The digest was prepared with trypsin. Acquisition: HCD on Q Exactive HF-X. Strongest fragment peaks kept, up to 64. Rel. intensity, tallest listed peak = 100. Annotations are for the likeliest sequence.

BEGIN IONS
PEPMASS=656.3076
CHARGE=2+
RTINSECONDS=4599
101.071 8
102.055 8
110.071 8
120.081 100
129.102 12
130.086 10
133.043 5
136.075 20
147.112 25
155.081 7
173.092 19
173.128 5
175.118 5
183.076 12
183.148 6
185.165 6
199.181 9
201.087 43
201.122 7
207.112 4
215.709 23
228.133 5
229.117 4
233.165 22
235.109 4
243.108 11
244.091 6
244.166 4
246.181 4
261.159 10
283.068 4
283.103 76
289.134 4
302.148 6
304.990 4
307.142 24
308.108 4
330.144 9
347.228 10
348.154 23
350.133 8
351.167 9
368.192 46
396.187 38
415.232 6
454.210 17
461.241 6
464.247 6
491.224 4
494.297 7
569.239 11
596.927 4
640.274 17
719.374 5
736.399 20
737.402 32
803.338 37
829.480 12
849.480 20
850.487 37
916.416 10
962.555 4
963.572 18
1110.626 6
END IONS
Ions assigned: y1 at 147.11; y2 at 307.14; y3 at 454.21; y4 at 569.24; y5 at 640.27; y6 at 803.34; y7 at 916.42; b3 at 283.10; b4 at 396.19; y1-18 at 129.10; y1-17 at 130.09; y2-18 at 289.13; a4 at 368.19; YA-28 internal at 207.11; NL internal at 228.13; YA internal at 235.11; YAD internal at 350.13; immonium Q at 101.07; immonium F at 120.08; immonium C(cam) at 133.04; immonium Y at 136.08
Proposed peptide: (pyro)-QGNLLYADFC(cam)K
Confidence: 99%
Modified residues: cyclisation to pyroglutamate on the N-terminus and carbamidomethylation on C10
Explained intensity: 50%
Cleavages seen: 8 of 10
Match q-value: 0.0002
Residues the ladder does not order: Q1-N3